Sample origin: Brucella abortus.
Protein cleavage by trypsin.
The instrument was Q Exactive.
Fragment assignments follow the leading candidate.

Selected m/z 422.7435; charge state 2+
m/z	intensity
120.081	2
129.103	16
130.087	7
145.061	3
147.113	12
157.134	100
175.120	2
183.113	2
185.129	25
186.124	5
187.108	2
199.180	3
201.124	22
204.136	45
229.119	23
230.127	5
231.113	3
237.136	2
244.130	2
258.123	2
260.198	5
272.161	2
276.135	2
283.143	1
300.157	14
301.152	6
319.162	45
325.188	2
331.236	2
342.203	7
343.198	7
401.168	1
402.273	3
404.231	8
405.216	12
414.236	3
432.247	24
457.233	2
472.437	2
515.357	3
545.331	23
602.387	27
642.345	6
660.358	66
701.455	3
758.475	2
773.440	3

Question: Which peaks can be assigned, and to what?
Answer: y1 +K (147.113) | y2 +G (204.136) | y3 +D (319.162) | y4 +I (432.247) | y5 +L (545.331) | y6 +D (660.358) | y7 +L (773.440) | b2 +AL (185.129) | b3 +D (300.157) | y1-H2O (129.103) | y1-NH3 (130.087) | y2-H2O (186.124) | y2-NH3 (187.108) | y3-H2O (301.152) | y4-H2O (414.236) | y6-H2O (642.345) | a2 (157.134) | a3 (272.161) | int LD-CO (201.124) | int LD (229.119) | int LDL (342.203) | int DLID (457.233)

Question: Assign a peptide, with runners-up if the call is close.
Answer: ALDLIDGK (confident)

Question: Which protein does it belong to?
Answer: Ribonuclease D (rnd, Q57DZ9), residues 361 to 368.